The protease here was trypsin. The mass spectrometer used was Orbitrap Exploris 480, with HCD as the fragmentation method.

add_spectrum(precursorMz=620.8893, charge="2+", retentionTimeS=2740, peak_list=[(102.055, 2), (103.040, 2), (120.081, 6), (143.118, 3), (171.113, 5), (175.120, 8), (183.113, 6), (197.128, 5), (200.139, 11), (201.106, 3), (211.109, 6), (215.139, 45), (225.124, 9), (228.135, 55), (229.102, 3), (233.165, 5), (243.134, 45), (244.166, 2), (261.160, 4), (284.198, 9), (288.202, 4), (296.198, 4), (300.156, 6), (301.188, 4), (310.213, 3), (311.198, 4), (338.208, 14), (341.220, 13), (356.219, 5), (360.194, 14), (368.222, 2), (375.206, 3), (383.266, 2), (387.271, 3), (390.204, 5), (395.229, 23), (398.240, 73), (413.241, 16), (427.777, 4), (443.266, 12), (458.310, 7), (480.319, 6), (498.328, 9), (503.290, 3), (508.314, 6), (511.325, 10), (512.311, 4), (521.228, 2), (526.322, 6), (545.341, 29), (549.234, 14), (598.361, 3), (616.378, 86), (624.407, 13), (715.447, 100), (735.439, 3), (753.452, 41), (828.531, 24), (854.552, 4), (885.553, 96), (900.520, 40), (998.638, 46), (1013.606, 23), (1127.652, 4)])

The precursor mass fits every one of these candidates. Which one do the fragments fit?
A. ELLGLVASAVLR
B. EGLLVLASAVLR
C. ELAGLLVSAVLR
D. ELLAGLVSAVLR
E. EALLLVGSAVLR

Result: A, ELLGLVASAVLR.

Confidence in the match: 99%
Assigned peaks: 102.055 -> a1, 143.118 -> internal LG-CO, 171.113 -> internal LG, 175.120 -> y1, 215.139 -> a2, 225.124 -> b2-H2O, 243.134 -> b2, 284.198 -> internal LLG, 288.202 -> y2, 338.208 -> b3-H2O, 341.220 -> internal GLVA, 356.219 -> b3, 383.266 -> internal LGLV, 387.271 -> y3, 395.229 -> b4-H2O, 413.241 -> b4, 458.310 -> y4, 498.328 -> a5, 508.314 -> b5-H2O, 526.322 -> b5, 545.341 -> y5, 616.378 -> y6, 715.447 -> y7, 828.531 -> y8, 885.553 -> y9, 998.638 -> y10